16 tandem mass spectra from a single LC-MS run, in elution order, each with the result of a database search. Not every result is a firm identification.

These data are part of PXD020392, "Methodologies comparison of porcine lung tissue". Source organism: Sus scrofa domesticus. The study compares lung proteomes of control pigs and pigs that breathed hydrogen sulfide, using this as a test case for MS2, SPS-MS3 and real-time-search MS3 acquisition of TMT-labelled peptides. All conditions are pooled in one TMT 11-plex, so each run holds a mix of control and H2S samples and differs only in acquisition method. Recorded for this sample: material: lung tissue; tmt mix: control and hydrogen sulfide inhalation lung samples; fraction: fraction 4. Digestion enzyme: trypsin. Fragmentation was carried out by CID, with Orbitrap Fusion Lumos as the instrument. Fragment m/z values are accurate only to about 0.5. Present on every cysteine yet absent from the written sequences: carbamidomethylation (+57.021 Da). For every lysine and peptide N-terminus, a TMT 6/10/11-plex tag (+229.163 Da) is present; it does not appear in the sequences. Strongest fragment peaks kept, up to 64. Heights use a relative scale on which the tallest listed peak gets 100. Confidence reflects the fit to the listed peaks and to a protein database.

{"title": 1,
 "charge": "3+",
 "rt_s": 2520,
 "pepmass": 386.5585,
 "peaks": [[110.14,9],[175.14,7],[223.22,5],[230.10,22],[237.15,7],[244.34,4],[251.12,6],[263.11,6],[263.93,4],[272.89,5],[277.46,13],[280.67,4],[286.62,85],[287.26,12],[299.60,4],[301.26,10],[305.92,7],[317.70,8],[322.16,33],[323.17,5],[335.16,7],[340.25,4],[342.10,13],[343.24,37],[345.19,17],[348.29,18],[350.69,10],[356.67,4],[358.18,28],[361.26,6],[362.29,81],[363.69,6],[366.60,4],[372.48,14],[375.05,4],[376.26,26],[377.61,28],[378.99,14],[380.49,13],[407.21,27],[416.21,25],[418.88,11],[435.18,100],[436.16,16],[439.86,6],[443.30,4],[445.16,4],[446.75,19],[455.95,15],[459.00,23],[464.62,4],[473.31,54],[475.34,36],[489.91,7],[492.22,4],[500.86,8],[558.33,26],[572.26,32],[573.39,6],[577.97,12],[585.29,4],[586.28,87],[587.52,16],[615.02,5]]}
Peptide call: N[Deamidated]GAIHIFR [high, 99%]
Modified residues: deamidation on N1 | Elemental formula: C50[13C]4H85N14[15N]O13 | Backbone bonds with an ion: 7 of 7
Labelled peaks: 175.14 [y1]; 322.16 [y2]; 435.18 [y3]; 572.26 [y4]; 286.62 [y4++]; 343.24 [y5++]; 378.99 [y6++]; 407.21 [y7++]; 345.19 [b1]; 473.31 [b3]; 586.28 [b4]; 362.29 [b5++]; 418.88 [b6++]; 492.22 [b7++]; 380.49 [precursor-H2O+++]; 110.14 [imm. H]; 436.16 [y3 M+1]; 573.39 [y4 M+1]

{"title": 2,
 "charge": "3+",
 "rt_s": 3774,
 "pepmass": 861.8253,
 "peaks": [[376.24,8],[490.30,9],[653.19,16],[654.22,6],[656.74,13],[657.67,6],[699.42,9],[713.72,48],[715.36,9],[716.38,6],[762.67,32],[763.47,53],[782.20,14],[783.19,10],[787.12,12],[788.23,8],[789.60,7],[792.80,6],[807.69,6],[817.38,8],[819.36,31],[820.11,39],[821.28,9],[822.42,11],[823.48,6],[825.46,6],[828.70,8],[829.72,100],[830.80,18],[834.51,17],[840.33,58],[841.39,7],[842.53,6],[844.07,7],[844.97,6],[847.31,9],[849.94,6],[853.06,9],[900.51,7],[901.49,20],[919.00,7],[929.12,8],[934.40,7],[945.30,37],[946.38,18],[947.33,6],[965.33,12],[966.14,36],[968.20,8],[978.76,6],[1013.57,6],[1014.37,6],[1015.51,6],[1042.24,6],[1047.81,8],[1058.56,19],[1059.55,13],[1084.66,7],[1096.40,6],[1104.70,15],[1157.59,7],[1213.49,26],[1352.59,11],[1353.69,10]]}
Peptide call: QKPGQSPMLVIYEYNK via the M+1 peak [fairly high, 90%]; Q[Deamidated]KPGQSPMLVIYEYNK [very low, 5%]
The extra dalton could be deamidation or an isotope peak.
Modified residues: only the fixed ones | Elemental formula: C110[13C]12H195N24[15N]3O31S | Backbone bonds with an ion: 10 of 15
Labelled peaks (top candidate): 376.24 [y1]; 490.30 [y2]; 653.19 [y3]; 782.20 [y4]; 945.30 [y5]; 1058.56 [y6]; 1157.59 [y7]; 934.40 [y14++]; 715.36 [b2]; 1084.66 [b6]; 656.74 [b8++]; 713.72 [b9++]; 762.67 [b10++]; 819.36 [b11++]; 901.49 [b12++]; 965.33 [b13++]; 654.22 [y3 M+1]; 946.38 [y5 M+1]; 1059.55 [y6 M+1]

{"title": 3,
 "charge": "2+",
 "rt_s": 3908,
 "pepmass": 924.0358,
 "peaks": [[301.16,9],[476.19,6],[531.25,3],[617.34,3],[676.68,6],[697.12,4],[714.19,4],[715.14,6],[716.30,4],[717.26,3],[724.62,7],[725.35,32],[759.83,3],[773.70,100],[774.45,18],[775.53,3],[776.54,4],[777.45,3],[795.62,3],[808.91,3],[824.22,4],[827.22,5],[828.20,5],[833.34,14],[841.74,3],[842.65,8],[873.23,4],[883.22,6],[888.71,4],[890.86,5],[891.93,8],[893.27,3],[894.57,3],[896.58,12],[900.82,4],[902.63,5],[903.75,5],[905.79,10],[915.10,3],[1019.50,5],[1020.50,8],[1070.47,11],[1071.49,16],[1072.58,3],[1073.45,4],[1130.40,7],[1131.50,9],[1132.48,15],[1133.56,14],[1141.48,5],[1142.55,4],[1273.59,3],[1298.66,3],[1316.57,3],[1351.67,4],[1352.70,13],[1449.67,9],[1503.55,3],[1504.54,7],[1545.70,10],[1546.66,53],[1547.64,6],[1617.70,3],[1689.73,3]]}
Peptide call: APPPIAPSLLEQEVR via the M+1 peak [fairly high, 90%]; APPPIAPSLLEQ[Deamidated]EVR [very low, 10%]
The extra dalton could be deamidation or an isotope peak.
Modified residues: only the fixed ones | Elemental formula: C81[13C]4H141N20[15N]O24 | Backbone bonds with an ion: 7 of 14
Labelled peaks (top candidate): 531.25 [y4]; 1070.47 [y9]; 1141.48 [y10]; 1351.67 [y12]; 725.35 [y13++]; 1545.70 [y14]; 773.70 [y14++]; 301.16 [b1]; 776.54 [b6]; 1073.45 [b9]; 1142.55 [y10 M+1]

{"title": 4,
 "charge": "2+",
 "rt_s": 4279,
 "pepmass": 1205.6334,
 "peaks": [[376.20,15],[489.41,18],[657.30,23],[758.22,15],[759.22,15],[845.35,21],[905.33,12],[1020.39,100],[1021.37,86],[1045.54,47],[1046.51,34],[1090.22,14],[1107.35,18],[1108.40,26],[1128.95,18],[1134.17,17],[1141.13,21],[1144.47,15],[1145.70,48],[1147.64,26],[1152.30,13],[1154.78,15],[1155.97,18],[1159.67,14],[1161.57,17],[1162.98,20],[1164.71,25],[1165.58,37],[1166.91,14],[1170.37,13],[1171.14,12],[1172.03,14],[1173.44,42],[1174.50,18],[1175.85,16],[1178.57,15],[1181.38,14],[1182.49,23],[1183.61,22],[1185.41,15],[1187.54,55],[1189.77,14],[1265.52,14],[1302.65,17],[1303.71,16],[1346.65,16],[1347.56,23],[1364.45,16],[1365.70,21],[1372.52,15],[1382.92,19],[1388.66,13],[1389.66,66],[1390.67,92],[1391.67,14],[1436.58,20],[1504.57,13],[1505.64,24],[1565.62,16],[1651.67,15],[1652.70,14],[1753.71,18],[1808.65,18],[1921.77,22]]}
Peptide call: TYYTFDSGTVAENEILK via the M+1 peak [high, 99%]
Modified residues: only the fixed ones | Elemental formula: C104[13C]8H171N21[15N]2O35 | Backbone bonds with an ion: 10 of 16
Labelled peaks: 376.20 [y1]; 489.41 [y2]; 845.35 [y5]; 1045.54 [y7]; 1144.47 [y8]; 1302.65 [y10]; 1389.66 [y11]; 1651.67 [y13]; 657.30 [b3]; 758.22 [b4]; 905.33 [b5]; 1020.39 [b6]; 1107.35 [b7]; 1265.52 [b9]; 1364.45 [b10]; 1346.65 [b10-H2O]; 1046.51 [y7 M+1]; 1303.71 [y10 M+1]; 1652.70 [y13 M+1]

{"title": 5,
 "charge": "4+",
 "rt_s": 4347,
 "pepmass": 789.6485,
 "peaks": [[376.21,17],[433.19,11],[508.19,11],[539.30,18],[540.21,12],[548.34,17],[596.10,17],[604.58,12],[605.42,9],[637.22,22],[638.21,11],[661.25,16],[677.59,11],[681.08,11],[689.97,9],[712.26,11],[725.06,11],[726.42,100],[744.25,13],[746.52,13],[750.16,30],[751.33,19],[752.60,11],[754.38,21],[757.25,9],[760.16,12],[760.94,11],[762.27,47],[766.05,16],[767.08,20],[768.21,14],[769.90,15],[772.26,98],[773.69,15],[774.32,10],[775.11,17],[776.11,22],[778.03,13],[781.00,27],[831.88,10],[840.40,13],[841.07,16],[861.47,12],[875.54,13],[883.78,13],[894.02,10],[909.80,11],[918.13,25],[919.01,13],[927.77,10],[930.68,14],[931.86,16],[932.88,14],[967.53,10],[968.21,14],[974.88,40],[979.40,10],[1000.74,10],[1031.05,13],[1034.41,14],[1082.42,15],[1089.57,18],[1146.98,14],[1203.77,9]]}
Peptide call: HPN[Deamidated]GTQETILLNHTFNETQIEWFR [fairly high, 95%]
Modified residues: deamidation on N3 | Elemental formula: C139[13C]4H212N37[15N]O43 | Backbone bonds with an ion: 11 of 23
Labelled peaks: 508.19 [y3]; 637.22 [y4]; 979.40 [y7]; 918.13 [y14++]; 974.88 [y15++]; 1031.05 [y16++]; 433.19 [b6++]; 548.34 [b8++]; 775.11 [b12++]; 894.02 [b14++]; 967.53 [b15++]; 726.42 [b17+++]; 1203.77 [b19++]; 861.47 [y13++ or y6-NH3]; 638.21 [y4 M+1]

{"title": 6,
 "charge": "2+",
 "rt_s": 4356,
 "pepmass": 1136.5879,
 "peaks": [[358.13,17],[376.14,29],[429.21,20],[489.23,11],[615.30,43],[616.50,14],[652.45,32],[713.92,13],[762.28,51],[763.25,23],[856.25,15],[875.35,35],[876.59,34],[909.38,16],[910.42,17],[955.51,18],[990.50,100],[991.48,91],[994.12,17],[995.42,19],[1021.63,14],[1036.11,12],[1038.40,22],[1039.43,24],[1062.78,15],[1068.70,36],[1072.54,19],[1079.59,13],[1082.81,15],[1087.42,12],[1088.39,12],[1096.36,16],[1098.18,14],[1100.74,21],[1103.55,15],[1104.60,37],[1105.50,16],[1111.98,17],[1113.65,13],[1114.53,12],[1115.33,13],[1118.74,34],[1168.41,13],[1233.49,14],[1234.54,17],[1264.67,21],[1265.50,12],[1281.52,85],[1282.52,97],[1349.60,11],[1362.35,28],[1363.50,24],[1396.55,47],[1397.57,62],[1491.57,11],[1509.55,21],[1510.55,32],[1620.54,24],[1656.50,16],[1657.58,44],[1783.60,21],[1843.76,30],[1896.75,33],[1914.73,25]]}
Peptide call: QAWFIDN[Deamidated]EEQEYIK [low, 55%]; QAWFIDNEEQ[Deamidated]EYIK [very low, 30%]; QAWFIDNEEQEYIK via the M+1 peak [very low, 5%]
The extra dalton could be deamidation or an isotope peak.
Labelled peaks (top candidate): 376.14 [y1]; 489.23 [y2]; 652.45 [y3]; 909.38 [y5]; 1038.40 [y6]; 1282.52 [y8]; 1397.57 [y9]; 1510.55 [y10]; 1657.58 [y11]; 1843.76 [y12]; 1914.73 [y13]; 358.13 [b1]; 429.21 [b2]; 615.30 [b3]; 762.28 [b4]; 875.35 [b5]; 990.50 [b6]; 1234.54 [b8]; 1491.57 [b10]; 1620.54 [b11]; 1783.60 [b12]; 1896.75 [b13]; 1087.42 [b7-H2O]; 763.25 [b4 M+1]

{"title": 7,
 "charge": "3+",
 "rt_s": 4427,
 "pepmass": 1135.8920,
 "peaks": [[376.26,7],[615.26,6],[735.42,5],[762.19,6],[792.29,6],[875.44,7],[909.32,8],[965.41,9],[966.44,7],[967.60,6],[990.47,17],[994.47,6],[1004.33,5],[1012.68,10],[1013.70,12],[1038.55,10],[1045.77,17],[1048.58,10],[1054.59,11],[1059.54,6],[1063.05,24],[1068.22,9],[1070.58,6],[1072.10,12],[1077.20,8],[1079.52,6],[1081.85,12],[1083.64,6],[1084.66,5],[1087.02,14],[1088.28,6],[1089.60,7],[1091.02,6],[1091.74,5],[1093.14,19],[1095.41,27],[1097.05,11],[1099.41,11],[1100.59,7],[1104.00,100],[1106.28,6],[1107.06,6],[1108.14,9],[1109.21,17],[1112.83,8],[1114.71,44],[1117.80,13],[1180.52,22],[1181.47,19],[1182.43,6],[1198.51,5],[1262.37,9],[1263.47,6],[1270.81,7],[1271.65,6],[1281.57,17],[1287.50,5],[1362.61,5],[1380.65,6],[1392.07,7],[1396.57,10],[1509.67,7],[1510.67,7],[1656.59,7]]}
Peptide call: ASALLFSSDEEDQWNTTVSQTNSATDK via the M+2 peak [fairly high, 85%]
Modified residues: only the fixed ones | Elemental formula: C139[13C]8H229N35[15N]2O55 | Backbone bonds with an ion: 6 of 26
Labelled peaks: 376.26 [y1]; 965.41 [y7]; 1180.52 [y9]; 1380.65 [y11]; 1012.68 [b16++]; 1063.05 [b17++]; 1112.83 [b18++]; 1270.81 [b21++]; 1104.00 [b18-H2O++]; 1181.47 [y9 M+1]

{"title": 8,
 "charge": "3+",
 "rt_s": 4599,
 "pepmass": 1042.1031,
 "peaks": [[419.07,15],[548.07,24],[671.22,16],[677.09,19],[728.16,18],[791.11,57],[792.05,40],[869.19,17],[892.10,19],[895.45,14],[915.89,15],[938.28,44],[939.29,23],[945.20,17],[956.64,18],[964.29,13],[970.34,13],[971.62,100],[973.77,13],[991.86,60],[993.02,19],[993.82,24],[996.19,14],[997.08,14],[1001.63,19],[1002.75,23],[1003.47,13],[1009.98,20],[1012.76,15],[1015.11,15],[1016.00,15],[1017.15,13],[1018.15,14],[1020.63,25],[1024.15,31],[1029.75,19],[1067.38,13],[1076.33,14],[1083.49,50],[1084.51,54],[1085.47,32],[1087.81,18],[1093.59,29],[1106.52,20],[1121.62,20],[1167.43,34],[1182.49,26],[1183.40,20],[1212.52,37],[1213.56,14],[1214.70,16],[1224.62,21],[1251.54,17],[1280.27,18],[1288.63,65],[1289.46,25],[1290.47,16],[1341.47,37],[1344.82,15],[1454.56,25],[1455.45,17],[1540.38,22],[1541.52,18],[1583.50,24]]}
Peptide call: TYEDMTLEELEDNEDEFNEEDER via the M+1 peak [high, 99%]
Modified residues: only the fixed ones | Elemental formula: C126[13C]4H192N29[15N]O57S | Backbone bonds with an ion: 14 of 22
Labelled peaks: 419.07 [y3]; 548.07 [y4]; 677.09 [y5]; 791.11 [y6]; 938.28 [y7]; 1067.38 [y8]; 1182.49 [y9]; 1540.38 [y12]; 892.10 [y14++]; 956.64 [y15++]; 869.19 [b5]; 970.34 [b6]; 1083.49 [b7]; 1212.52 [b8]; 1341.47 [b9]; 1454.56 [b10]; 1583.50 [b11]; 971.62 [b14++]; 1093.59 [b16++]; 1167.43 [b17++]; 1288.63 [b19++]; 1084.51 [b16-H2O++]; 939.29 [y7 M+1]; 1183.40 [y9 M+1]; 1213.56 [b8 M+1]; 1455.45 [b10 M+1]; 1541.52 [y12 M+1]

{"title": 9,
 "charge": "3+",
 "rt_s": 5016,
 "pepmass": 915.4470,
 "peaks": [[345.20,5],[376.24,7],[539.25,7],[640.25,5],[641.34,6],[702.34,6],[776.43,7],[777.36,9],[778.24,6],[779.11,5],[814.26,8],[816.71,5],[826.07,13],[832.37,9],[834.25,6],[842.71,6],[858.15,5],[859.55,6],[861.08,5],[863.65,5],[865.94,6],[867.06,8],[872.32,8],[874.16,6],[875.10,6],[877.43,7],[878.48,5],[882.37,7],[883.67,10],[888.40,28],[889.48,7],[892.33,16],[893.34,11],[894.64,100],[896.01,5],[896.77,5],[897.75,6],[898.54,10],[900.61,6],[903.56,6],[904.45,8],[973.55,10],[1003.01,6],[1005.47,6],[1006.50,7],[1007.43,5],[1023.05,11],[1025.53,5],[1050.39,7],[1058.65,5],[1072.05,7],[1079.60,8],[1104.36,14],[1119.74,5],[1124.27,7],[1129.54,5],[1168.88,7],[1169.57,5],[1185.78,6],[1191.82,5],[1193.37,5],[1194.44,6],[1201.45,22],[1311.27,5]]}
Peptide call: N[Deamidated]GM[Oxidation]VEDWDSFQAILDHTYK [medium, 75%]
Labelled peaks: 376.24 [y1]; 539.25 [y2]; 640.25 [y3]; 1005.47 [y6]; 776.43 [y11++]; 345.20 [b1]; 1193.37 [b8]; 1050.39 [a7]; 777.36 [y4 or b5]; 892.33 [b6 or y5]

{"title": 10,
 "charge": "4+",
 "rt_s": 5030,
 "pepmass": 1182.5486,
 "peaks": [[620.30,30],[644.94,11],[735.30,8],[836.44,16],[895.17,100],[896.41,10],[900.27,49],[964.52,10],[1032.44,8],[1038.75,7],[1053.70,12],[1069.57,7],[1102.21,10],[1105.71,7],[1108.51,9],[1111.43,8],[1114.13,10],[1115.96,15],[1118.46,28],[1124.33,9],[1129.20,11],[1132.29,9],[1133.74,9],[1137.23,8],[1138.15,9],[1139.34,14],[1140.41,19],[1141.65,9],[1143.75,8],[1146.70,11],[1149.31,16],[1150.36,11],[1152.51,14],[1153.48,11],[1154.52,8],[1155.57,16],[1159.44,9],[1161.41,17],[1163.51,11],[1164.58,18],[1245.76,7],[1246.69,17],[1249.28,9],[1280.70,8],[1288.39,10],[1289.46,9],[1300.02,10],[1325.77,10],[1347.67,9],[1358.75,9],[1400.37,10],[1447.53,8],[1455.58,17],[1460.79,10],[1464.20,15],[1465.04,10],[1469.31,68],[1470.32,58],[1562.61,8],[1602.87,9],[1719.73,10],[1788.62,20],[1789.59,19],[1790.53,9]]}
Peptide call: M[Oxidation]AYQEYQNSQNWPENTNFCFEPEQGVNPIQTDPFK via the M+2 peak [medium, 75%]
Labelled peaks: 620.30 [y3]; 735.30 [y4]; 836.44 [y5]; 964.52 [y6]; 1288.39 [y9]; 644.94 [y9++]; 900.27 [y14++]; 1118.46 [y17++]; 1469.31 [y23++]; 1562.61 [y24++]; 1159.44 [b7]; 1788.62 [b12]; 895.17 [b12++]; 1464.20 [b21++]; 1163.51 [b17-H2O++]; 1289.46 [y9 M+1]; 1789.59 [b12 M+1]

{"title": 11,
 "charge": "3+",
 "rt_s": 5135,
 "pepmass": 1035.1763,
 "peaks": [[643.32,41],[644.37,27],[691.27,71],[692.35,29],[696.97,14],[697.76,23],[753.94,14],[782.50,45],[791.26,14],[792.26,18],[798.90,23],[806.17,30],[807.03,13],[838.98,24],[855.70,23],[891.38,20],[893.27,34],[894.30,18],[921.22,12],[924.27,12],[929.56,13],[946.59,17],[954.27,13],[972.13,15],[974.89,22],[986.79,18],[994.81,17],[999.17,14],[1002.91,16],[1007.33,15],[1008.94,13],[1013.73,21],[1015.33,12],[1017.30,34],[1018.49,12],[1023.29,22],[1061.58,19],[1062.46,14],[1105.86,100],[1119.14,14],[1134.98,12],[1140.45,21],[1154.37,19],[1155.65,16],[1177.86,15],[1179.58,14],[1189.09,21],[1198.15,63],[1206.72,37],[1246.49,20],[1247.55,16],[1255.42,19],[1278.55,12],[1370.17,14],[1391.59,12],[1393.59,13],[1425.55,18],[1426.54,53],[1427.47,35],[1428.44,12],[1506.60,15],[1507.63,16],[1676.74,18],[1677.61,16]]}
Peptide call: FIIDNTQGQM[Oxidation]LGLGNTNFSDPFTGGGR via the M+1 peak [fairly high, 90%]
Modified residues: oxidation on M10 | Elemental formula: C132[13C]4H209N36[15N]O44S | Backbone bonds with an ion: 11 of 26
Labelled peaks: 691.27 [y7]; 806.17 [y8]; 893.27 [y9]; 1154.37 [y11]; 1255.42 [y12]; 1426.54 [y14]; 798.90 [y16++]; 1061.58 [b7]; 1246.49 [b9]; 1393.59 [b10]; 1506.60 [b11]; 782.50 [b12++]; 1676.74 [b13]; 838.98 [b13++]; 924.27 [b15++]; 974.89 [b16++]; 1105.86 [b18++]; 1206.72 [b20++]; 1370.17 [b23-H2O++]; 692.35 [y7 M+1]; 807.03 [y8 M+1]; 894.30 [y9 M+1]; 1062.46 [b7 M+1]; 1247.55 [b9 M+1]; 1427.47 [y14 M+1]; 1507.63 [b11 M+1]; 1677.61 [b13 M+1]

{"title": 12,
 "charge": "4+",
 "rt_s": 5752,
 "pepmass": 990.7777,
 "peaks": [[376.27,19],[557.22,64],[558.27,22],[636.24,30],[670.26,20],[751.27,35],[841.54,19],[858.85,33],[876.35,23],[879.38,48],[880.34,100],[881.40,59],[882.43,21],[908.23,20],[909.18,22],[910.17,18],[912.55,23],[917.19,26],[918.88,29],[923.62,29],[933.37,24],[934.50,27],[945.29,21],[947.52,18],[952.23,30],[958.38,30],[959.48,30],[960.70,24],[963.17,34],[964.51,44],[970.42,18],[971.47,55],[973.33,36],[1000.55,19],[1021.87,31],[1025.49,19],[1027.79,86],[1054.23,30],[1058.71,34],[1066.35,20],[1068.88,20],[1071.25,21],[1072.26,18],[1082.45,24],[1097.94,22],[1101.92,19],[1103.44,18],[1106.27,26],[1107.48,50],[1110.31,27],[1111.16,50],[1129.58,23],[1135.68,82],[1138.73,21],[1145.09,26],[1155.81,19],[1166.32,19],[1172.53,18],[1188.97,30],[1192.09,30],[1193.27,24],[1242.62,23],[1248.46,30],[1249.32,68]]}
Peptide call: SLEELAGAQIATSQESPAQAGLLGPTDDVPLLPGLDR via the M+1 peak [low, 55%]
Labelled peaks: 557.22 [y5]; 880.34 [y8]; 1101.92 [y22++]; 1166.32 [y23++]; 1000.55 [b8]; 1071.25 [b19++]; 1192.09 [b22++]; 1248.46 [b23++]; 670.26 [y6 or b4-H2O]; 558.27 [y5 M+1]; 881.40 [y8 M+1]

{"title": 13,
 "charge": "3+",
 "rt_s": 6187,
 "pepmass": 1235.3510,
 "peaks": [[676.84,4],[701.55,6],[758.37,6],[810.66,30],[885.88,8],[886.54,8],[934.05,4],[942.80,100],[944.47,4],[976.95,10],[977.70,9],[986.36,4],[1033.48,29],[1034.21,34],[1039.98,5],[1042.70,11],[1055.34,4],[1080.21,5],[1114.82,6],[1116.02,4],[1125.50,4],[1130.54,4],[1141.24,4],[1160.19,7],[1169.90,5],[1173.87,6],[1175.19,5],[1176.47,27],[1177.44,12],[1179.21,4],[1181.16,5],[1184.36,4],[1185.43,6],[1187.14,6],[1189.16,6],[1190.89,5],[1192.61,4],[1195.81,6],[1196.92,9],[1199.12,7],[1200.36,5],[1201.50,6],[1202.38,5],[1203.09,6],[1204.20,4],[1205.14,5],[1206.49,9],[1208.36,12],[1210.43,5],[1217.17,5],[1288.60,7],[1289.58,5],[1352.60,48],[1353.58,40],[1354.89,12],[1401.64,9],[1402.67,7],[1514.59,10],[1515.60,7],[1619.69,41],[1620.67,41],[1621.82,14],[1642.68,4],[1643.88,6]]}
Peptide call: unidentified

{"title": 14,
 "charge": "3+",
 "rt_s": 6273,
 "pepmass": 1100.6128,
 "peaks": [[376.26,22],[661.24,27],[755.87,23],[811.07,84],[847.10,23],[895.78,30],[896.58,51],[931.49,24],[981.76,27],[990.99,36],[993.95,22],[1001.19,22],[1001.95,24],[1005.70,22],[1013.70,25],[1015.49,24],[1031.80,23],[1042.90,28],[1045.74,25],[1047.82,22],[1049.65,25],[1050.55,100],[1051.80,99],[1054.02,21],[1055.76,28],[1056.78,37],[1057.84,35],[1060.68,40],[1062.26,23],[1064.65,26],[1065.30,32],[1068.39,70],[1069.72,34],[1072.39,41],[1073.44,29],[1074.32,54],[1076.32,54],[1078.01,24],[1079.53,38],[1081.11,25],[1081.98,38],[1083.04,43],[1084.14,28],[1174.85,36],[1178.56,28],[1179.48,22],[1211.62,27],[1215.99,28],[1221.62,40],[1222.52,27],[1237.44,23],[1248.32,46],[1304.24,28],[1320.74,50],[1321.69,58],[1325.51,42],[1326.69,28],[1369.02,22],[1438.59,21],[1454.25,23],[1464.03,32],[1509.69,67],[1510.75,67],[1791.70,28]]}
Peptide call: ALGGVGPVDLLVNN[Deamidated]AAVALM[Oxidation]QPFLDTTK [low, 40%]; ALGGVGPVDLLVN[Deamidated]NAAVALM[Oxidation]QPFLDTTK [very low, 35%]
Same sequence; the site is what is uncertain.
Labelled peaks (top candidate): 376.26 [y1]; 1050.55 [y7]; 1178.56 [y8]; 1325.51 [y9]; 1438.59 [y10]; 1509.69 [y11]; 990.99 [y16++]; 1221.62 [b11]; 1320.74 [b12]; 811.07 [b15++]; 895.78 [b17++]; 931.49 [b18++]; 1304.24 [b24++]; 1179.48 [y8 M+1]; 1222.52 [b11 M+1]; 1326.69 [y9 M+1]; 1510.75 [y11 M+1]

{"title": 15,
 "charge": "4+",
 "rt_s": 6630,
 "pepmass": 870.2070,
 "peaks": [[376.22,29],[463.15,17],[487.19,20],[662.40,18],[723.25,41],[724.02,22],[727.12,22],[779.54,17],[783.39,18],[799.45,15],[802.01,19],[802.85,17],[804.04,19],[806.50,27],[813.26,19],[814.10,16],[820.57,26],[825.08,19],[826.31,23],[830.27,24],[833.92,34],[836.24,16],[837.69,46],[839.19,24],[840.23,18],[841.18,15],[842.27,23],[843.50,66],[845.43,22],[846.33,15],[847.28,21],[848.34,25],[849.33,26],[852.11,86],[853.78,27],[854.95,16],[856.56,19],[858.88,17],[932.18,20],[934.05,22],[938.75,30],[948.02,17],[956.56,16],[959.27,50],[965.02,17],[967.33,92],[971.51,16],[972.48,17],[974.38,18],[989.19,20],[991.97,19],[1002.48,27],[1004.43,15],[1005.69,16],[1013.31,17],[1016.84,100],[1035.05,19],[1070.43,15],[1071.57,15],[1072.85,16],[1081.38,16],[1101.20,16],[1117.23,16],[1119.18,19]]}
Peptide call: DNNPVVVLENELM[Oxidation]YGVPFELPAEAQSK via the M+1 peak [medium, 80%]
Labelled peaks: 376.22 [y1]; 463.15 [y2]; 959.27 [y7]; 723.25 [y11++]; 956.56 [y15++]; 1016.84 [b16++]; 662.40 [y4 or b10++]; 967.33 [b7 or b15++]

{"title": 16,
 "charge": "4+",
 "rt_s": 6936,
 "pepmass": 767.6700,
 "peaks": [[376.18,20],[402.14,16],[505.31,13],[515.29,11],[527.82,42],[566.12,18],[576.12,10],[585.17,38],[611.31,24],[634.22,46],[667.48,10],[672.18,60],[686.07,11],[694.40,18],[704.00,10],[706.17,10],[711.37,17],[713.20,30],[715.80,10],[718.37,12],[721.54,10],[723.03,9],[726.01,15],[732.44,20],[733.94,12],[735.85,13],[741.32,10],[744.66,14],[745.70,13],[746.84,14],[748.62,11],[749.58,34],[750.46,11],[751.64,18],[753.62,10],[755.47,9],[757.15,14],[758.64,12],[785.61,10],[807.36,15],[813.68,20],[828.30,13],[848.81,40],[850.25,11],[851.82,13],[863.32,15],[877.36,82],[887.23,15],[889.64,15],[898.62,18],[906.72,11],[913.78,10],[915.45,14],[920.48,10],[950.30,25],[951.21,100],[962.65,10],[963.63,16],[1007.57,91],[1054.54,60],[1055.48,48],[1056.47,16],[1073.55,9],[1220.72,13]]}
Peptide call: GHAAPILYSVWAEAGFLPEAELLNLR via the M+1 peak [high, 99%]
Modified residues: only the fixed ones | Elemental formula: C141[13C]4H221N34[15N]O38 | Backbone bonds with an ion: 10 of 25
Labelled peaks: 402.14 [y3]; 515.29 [y4]; 828.30 [y7]; 1054.54 [y9]; 527.82 [y9++]; 566.12 [b4]; 889.64 [b7]; 748.62 [b12++]; 848.81 [b14++]; 877.36 [b15++]; 950.30 [b16++]